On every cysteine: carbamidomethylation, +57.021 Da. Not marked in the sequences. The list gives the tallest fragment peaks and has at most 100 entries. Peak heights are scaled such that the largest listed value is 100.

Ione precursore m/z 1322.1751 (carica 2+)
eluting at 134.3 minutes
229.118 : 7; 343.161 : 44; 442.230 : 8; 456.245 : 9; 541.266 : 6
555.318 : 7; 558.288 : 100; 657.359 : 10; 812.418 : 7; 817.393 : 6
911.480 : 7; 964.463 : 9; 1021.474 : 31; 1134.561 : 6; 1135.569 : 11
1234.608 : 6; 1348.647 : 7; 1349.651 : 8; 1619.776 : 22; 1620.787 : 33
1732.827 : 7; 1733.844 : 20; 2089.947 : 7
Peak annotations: 229.118 [internal-DL] | 343.161 [b_3] | 442.230 [internal-NDLV] | 456.245 [b_4] | 541.266 [y_5-17] | 555.318 [b_5] | 558.288 [y_5] | 657.359 [y_6] | 812.418 [b_7] | 817.393 [y_7] | 911.480 [b_8] | 964.463 [y_8] | 1021.474 [y_9] | 1134.561 [y_10] | 1348.647 [y_12] | 1349.651 [y_12 M+1] | 1619.776 [y_15] | 1620.787 [y_15 M+1] | 1732.827 [y_16]
Possible peptides: {"LNDLVEQVLGDVDVIGFCVPANEK": "99%"}
Theoretical neutral mass: 2642.3262 Da
Precursor error: +3.6 ppm
Bonds covered: 13 of 23
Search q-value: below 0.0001
Protein match: GTPase Era (era, A0AAD4A0A9)
Protein positions: 82-105
Measured neutral mass: 2642.336 Da

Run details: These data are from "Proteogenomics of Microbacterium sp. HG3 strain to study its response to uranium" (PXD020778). The sample derives from Microbacterium sp. Recorded for this sample: strain: HG3. enzyme=trypsin. Data were collected on Q Exactive HF.